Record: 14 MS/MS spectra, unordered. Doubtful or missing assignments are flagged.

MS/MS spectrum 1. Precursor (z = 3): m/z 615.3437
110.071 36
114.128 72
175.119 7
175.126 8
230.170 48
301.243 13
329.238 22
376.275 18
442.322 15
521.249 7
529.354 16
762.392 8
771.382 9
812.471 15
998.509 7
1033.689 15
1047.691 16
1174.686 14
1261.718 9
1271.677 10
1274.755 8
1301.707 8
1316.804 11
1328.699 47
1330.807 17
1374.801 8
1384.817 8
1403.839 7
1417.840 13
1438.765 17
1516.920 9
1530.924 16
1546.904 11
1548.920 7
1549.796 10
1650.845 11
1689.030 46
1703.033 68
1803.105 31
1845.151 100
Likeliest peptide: (tmt)-SSHETLNIVEEK(tmt)
Estimated confidence: 0.90
Not ruled out: -
Modified residues: a TMT 6/10/11-plex tag on the N-terminus and a TMT 6/10/11-plex tag on K12 | Molecular formula: C74[13C]8H136N18[15N]2O27 | Protein: Band 4.1-like protein 2 (EPB41L2, O43491) | Protein positions: 682-693 | Residues whose order the peaks leave open: S1-E4, L6-N7, I8-E11
Interpreted peaks:
y1: 376.275
y8: 1174.686
b5: 771.382
b7: 998.509
imm H: 110.071
cleaved tag: 230.170

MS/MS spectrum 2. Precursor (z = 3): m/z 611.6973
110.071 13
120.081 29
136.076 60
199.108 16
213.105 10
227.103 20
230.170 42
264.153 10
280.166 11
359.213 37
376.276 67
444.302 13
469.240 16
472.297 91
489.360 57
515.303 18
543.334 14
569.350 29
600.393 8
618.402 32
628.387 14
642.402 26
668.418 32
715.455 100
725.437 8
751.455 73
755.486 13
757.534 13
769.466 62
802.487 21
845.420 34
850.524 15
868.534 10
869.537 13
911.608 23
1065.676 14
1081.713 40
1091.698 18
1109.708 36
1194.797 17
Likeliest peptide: (tmt)-EIPVTVYSPEIK(tmt)
Estimated confidence: 0.99
Not ruled out: -
Modified residues: a TMT 6/10/11-plex tag on the N-terminus and a TMT 6/10/11-plex tag on K12 | Molecular formula: C80[13C]8H143N15[15N]2O24 | Protein: Isoform 6 of Periostin (POSTN, Q15063-6) | Protein positions: 663-674 | Residues whose order the peaks leave open: none
Interpreted peaks:
y1: 376.276
y2: 489.360
y3: 618.402
y4: 715.455
y5: 802.487
b1: 359.213
b2: 472.297
b3: 569.350
b4: 668.418
b5: 769.466
b6: 868.534
y3-H2O: 600.393
b5-H2O: 751.455
b6-H2O: 850.524
a2: 444.302
internal PE-CO: 199.108
internal PE: 227.103
imm Y: 136.076
cleaved tag: 230.170

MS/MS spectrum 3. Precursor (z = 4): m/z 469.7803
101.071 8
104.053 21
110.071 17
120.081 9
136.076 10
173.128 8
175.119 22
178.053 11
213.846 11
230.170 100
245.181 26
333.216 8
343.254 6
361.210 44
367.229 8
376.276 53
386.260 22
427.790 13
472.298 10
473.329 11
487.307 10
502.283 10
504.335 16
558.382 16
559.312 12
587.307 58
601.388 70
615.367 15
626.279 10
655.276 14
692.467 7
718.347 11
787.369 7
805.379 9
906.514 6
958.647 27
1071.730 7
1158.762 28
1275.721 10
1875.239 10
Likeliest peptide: (tmt)-MPEMSIK(tmt)PQK(tmt)
Estimated confidence: 0.99
Not ruled out: -
Modified residues: a TMT 6/10/11-plex tag on the N-terminus, a TMT 6/10/11-plex tag on K7 and a TMT 6/10/11-plex tag on K10 | Molecular formula: C75[13C]12H149N16[15N]3O21S2 | Protein: Neuroblast differentiation-associated protein AHNAK (AHNAK, Q09666) | Protein positions: 1441-1450 | Residues whose order the peaks leave open: P2-E3
Interpreted peaks:
y1: 376.276
y2: 504.335
y3: 601.388
y4: 958.647
y5: 1071.730
y6: 1158.762
b1: 361.210
b3: 587.307
b4: 718.347
b5: 805.379
b7: 1275.721
y2-NH3: 487.307
b5-H2O: 787.369
a1: 333.216
a3: 559.312
internal SIK(tmt): 558.382
imm Q: 101.071
imm M: 104.053
cleaved tag: 230.170

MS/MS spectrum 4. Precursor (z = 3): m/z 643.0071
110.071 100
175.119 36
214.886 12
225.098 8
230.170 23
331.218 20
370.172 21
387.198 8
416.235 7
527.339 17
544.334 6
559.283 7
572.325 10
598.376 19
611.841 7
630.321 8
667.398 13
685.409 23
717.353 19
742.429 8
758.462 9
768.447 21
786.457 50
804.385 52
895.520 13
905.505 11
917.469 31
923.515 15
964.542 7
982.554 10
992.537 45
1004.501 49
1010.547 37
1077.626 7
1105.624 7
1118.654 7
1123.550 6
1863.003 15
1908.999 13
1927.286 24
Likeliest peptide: (tmt)-TPVASTHSISSAATPDR
Estimated confidence: 0.99
Not ruled out: -
Modified residues: a TMT 6/10/11-plex tag on the N-terminus | Molecular formula: C78[13C]4H136N23[15N]O29 | Protein: MAP/microtubule affinity-regulating kinase 3 (MARK3, P27448) | Protein positions: 536-552 | Residues whose order the peaks leave open: P2-V3, A13-T14, P15-D16
Interpreted peaks:
y1: 175.119
y3: 387.198
y5: 559.283
y6: 630.321
y7: 717.353
y8: 804.385
y9: 917.469
y10: 1004.501
b1: 331.218
b3: 527.339
b4: 598.376
b5: 685.409
b6: 786.457
b7: 923.515
b8: 1010.547
y3-NH3: 370.172
y11-H2O: 1123.550
b5-H2O: 667.398
b6-H2O: 768.447
b7-H2O: 905.505
b8-H2O: 992.537
b9-H2O: 1105.624
a6: 758.462
a7: 895.520
a8: 982.554
internal HS: 225.098
imm H: 110.071
cleaved tag: 230.170

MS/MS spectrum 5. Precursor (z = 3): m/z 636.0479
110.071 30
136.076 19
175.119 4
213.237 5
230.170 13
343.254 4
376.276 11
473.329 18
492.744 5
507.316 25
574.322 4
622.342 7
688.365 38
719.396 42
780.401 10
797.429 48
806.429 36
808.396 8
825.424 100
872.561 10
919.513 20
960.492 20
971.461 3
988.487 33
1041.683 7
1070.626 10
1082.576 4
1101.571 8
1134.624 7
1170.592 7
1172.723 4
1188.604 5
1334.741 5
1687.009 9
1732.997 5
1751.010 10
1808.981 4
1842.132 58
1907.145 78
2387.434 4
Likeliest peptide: (tmt)-IK(tmt)GDM(ox)DISVPK(tmt)
Estimated confidence: 0.90
Not ruled out: -
Modified residues: a TMT 6/10/11-plex tag on the N-terminus, a TMT 6/10/11-plex tag on K2, oxidation on M5 and a TMT 6/10/11-plex tag on K11 | Molecular formula: C76[13C]12H151N16[15N]3O24S | Protein: Neuroblast differentiation-associated protein AHNAK (AHNAK, Q09666) | Protein positions: 4533-4543 | Residues whose order the peaks leave open: K2-D4, M5-D6, I7-S8
Interpreted peaks:
y1: 376.276
y2: 473.329
b1: 343.254
b4: 872.561
b6: 1134.624
b8: 1334.741
y9-H2O: 1188.604
b6-CH4SO: 1070.626
cleaved tag: 230.170

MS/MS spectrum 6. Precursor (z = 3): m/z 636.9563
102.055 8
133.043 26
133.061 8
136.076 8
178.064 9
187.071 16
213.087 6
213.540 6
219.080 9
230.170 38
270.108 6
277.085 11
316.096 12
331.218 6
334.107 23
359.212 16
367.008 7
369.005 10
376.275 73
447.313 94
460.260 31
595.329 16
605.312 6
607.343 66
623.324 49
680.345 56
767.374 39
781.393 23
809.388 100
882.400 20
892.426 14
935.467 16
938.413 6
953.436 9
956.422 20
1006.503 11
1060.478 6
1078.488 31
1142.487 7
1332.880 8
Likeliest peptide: (tmt)-ETYGEM(ox)ADC(cam)C(cam)AK(tmt)
Estimated confidence: 0.99
Not ruled out: -
Modified residues: a TMT 6/10/11-plex tag on the N-terminus, oxidation on M6, carbamidomethylation on C9, carbamidomethylation on C10 and a TMT 6/10/11-plex tag on K12 | Molecular formula: C72[13C]8H127N17[15N]2O28S3 | Protein: Albumin (ALB, P02768) | Protein positions: 106-117 | Residues whose order the peaks leave open: none
Interpreted peaks:
y1: 376.275
y2: 447.313
y3: 607.343
y4: 767.374
y5: 882.400
y6: 953.436
b1: 359.212
b2: 460.260
b3: 623.324
b4: 680.345
b5: 809.388
b6: 956.422
b8: 1142.487
b3-H2O: 605.312
b6-CH4SO: 892.426
b6-H2O: 938.413
b8-CH4SO: 1078.488
a1: 331.218
a3: 595.329
a5: 781.393
internal GE: 187.071
internal M(ox)A: 219.080
internal EM(ox): 277.085
internal GEM(ox)-H2O: 316.096
internal GEM(ox): 334.107
imm E: 102.055
imm C(cam): 133.043
imm Y: 136.076
cleaved tag: 230.170

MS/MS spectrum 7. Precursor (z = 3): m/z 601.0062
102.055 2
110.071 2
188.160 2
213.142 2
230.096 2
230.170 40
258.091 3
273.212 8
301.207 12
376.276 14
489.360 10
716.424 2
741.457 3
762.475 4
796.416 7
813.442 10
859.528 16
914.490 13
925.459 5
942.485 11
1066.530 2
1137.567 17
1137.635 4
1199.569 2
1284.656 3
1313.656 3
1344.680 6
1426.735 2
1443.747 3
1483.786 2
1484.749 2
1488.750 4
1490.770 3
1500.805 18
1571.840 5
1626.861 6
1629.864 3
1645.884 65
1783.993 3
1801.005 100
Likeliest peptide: (tmt)-APSGRDEPC(cam)LLK(tmt)
Estimated confidence: 0.99
Not ruled out: -
Modified residues: a TMT 6/10/11-plex tag on the N-terminus, carbamidomethylation on C9 and a TMT 6/10/11-plex tag on K12 | Molecular formula: C72[13C]8H135N19[15N]2O23S | Protein: Filamin-B (FLNB, O75369) | Protein positions: 1944-1955 | Residues whose order the peaks leave open: P2-D6
Interpreted peaks:
y1: 376.276
y2: 489.360
y4: 762.475
y5: 859.528
y11: 1500.805
b1: 301.207
b6: 813.442
b7: 942.485
b9: 1199.569
y11-NH3: 1483.786
b6-NH3: 796.416
b7-NH3: 925.459
a1: 273.212
a7: 914.490
precursor: 1801.005
imm E: 102.055
cleaved tag: 230.170

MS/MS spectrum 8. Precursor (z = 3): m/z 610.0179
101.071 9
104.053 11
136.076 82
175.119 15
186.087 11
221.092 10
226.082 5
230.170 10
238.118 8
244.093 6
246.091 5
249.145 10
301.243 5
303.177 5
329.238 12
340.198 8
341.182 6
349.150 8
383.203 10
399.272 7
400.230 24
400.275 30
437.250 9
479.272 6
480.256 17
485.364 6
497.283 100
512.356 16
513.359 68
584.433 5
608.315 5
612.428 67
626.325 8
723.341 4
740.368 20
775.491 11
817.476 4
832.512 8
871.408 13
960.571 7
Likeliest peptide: (tmt)-AQSPTPSLPASWK(tmt)
Estimated confidence: 0.60
Not ruled out: (tmt)-ARWLWTTSVPPQR selected as M+1 0.05
The evidence is split between these peptides.
Interpreted peaks for the first candidate:
y5: 817.476
y5-H2O^2: 400.230
imm Q: 101.071
cleaved tag: 230.170

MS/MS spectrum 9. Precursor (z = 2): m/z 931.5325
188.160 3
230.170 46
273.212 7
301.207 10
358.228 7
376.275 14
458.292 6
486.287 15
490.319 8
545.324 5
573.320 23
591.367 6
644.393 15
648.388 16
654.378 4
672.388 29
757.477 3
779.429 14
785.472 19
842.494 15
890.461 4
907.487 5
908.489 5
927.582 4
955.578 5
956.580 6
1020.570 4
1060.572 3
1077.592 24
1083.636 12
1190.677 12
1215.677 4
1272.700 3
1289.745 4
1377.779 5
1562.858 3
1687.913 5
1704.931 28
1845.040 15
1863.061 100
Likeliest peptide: (tmt)-AGQSVIGLQMGTNK(tmt)
Estimated confidence: 0.99
Not ruled out: -
Modified residues: a TMT 6/10/11-plex tag on the N-terminus and a TMT 6/10/11-plex tag on K14 | Molecular formula: C74[13C]8H142N20[15N]2O24S | Protein: Calponin-3 (CNN3, Q15417) | Protein positions: 159-172 | Residues whose order the peaks leave open: none
Interpreted peaks:
y1: 376.275
y2: 490.319
y3: 591.367
y4: 648.388
y5: 779.429
y6: 907.487
y7: 1020.570
y8: 1077.592
y9: 1190.677
y10: 1289.745
b1: 301.207
b2: 358.228
b3: 486.287
b4: 573.320
b5: 672.388
b6: 785.472
b7: 842.494
b8: 955.578
b9: 1083.636
y6-NH3: 890.461
y8-NH3: 1060.572
b5-H2O: 654.378
a1: 273.212
a3: 458.292
a4: 545.324
a5: 644.393
a6: 757.477
a8: 927.582
cleaved tag: 230.170
y6 M+1: 908.489

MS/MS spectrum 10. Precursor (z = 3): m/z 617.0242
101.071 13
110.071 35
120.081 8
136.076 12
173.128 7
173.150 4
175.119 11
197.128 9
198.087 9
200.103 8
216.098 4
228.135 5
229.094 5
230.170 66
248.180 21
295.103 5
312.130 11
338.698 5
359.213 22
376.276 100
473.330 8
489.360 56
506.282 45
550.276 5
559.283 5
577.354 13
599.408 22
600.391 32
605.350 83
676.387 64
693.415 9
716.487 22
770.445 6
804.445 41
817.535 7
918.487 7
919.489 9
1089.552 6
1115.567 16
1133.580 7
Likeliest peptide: (tmt)-EFVAQNNTVQIK(tmt)
Estimated confidence: 0.99
Not ruled out: -
Modified residues: a TMT 6/10/11-plex tag on the N-terminus and a TMT 6/10/11-plex tag on K12 | Molecular formula: C77[13C]8H139N19[15N]2O24 | Protein: Protein VAC14 homolog (VAC14, Q08AM6) | Protein positions: 39-50 | Residues whose order the peaks leave open: V9-Q10
Interpreted peaks:
y1: 376.276
y2: 489.360
y4: 716.487
y5: 817.535
b1: 359.213
b2: 506.282
b3: 605.350
b4: 676.387
b5: 804.445
b6: 918.487
b8: 1133.580
y3-H2O: 599.408
y3-NH3: 600.391
b8-H2O: 1115.567
a3: 577.354
internal NT-H2O: 198.087
internal AQ: 200.103
internal NT: 216.098
internal VQ: 228.135
internal NN: 229.094
imm Q: 101.071
imm F: 120.081
cleaved tag: 230.170

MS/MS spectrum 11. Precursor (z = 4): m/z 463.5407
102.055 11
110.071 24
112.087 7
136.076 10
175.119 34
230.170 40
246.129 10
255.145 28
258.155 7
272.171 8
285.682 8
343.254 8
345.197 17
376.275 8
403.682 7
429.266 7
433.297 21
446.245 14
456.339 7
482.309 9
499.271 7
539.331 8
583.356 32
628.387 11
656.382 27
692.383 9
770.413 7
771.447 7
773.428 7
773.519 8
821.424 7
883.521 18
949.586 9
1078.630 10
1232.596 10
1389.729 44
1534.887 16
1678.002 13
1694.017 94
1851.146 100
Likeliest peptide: (tmt)-QAYK(tmt)EQIK(tmt)R
Estimated confidence: 0.90
Not ruled out: -
Modified residues: a TMT 6/10/11-plex tag on the N-terminus, a TMT 6/10/11-plex tag on K4 and a TMT 6/10/11-plex tag on K8 | Molecular formula: C75[13C]12H146N19[15N]3O21 | Protein: DBIRD complex subunit ZNF326 (ZNF326, Q5BKZ1) | Protein positions: 435-443 | Residues whose order the peaks leave open: Q1-A2, Y3-K4, Q6-K8
Interpreted peaks:
y1: 175.119
y4: 773.519
b2: 429.266
b4: 949.586
b5: 1078.630
precursor: 1851.146
imm E: 102.055
imm R-NH3: 112.087
imm Y: 136.076
cleaved tag: 230.170

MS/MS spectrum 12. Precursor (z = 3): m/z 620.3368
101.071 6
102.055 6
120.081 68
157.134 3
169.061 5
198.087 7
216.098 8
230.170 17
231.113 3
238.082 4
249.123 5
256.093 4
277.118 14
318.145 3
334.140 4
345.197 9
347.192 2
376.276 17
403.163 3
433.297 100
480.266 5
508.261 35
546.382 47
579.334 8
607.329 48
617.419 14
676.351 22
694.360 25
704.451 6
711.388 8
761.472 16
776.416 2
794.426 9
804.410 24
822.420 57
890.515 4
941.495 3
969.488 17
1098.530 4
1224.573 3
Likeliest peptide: (tmt)-DYVSQFEGSALGK(tmt)
Estimated confidence: 0.99
Not ruled out: -
Modified residues: a TMT 6/10/11-plex tag on the N-terminus and a TMT 6/10/11-plex tag on K13 | Molecular formula: C78[13C]8H133N17[15N]2O26 | Protein: Apolipoprotein A-I (APOA1, P02647) | Protein positions: 52-64 | Residues whose order the peaks leave open: none
Interpreted peaks:
y1: 376.276
y2: 433.297
y3: 546.382
y4: 617.419
y5: 704.451
y6: 761.472
y7: 890.515
b1: 345.197
b2: 508.261
b3: 607.329
b4: 694.360
b5: 822.420
b6: 969.488
b7: 1098.530
b4-H2O: 676.351
b5-H2O: 804.410
b9-H2O: 1224.573
a2: 480.266
a3: 579.334
a5: 794.426
a6: 941.495
internal SQ-H2O: 198.087
internal SQ: 216.098
internal FE-CO: 249.123
internal FE: 277.118
internal FEG: 334.140
imm Q: 101.071
imm E: 102.055
imm F: 120.081
cleaved tag: 230.170

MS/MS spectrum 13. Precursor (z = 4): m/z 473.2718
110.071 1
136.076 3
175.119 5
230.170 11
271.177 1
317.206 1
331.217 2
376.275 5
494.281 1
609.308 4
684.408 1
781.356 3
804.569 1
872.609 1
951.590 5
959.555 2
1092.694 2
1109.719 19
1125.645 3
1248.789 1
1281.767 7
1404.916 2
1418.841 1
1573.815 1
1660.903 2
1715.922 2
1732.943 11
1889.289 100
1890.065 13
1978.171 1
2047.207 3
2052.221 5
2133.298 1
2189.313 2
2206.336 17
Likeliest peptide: (tmt)-TYDGDGYK(tmt)K(tmt)R
Estimated confidence: 0.99
Not ruled out: -
Modified residues: a TMT 6/10/11-plex tag on the N-terminus, a TMT 6/10/11-plex tag on K8 and a TMT 6/10/11-plex tag on K9 | Molecular formula: C76[13C]12H139N18[15N]3O24 | Protein: Diphosphoinositol polyphosphate phosphohydrolase 1 (NUDT3, O95989) | Protein positions: 11-20 | Residues whose order the peaks leave open: G4-D5, G6-K9
Interpreted peaks:
y1: 175.119
y5: 1109.719
y7: 1281.767
b1: 331.217
b2: 494.281
b3: 609.308
b5: 781.356
y3-NH3: 872.609
y5-NH3: 1092.694
precursor: 1890.065
imm Y: 136.076
cleaved tag: 230.170

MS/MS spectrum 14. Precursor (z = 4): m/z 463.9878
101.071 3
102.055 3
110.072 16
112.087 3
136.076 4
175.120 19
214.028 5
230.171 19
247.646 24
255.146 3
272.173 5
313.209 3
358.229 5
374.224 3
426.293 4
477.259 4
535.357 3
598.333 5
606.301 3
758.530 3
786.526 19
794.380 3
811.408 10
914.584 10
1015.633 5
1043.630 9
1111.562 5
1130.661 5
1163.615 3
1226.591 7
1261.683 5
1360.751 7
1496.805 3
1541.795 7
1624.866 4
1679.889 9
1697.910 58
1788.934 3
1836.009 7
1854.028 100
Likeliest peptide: (tmt)-M(ox)LHDNRNEPTQPR
Estimated confidence: 0.90
Not ruled out: -
Modified residues: a TMT 6/10/11-plex tag on the N-terminus and oxidation on M1 | Molecular formula: C73[13C]4H126N25[15N]O25S | Protein: PDZ and LIM domain protein 3 (PDLIM3, Q53GG5) | Protein positions: 236-248 | Residues whose order the peaks leave open: M1-H3, N5-E8, P9-Q11
Interpreted peaks:
y1: 175.120
y2: 272.173
y5: 598.333
y9: 1111.562
y10: 1226.591
y2-NH3: 255.146
b2-CH4SO: 426.293
imm Q: 101.071
imm E: 102.055
imm H: 110.072
imm R-NH3: 112.087
cleaved tag: 230.171

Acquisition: The sample was obtained from Homo sapiens. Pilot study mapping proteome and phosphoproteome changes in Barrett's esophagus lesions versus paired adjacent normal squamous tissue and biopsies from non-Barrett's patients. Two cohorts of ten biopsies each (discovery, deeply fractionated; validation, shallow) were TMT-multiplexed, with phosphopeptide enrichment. The enzyme used for digestion was trypsin. MS used: Q Exactive HF-X. The software merged each recognised isotope cluster into one peak at charge 1.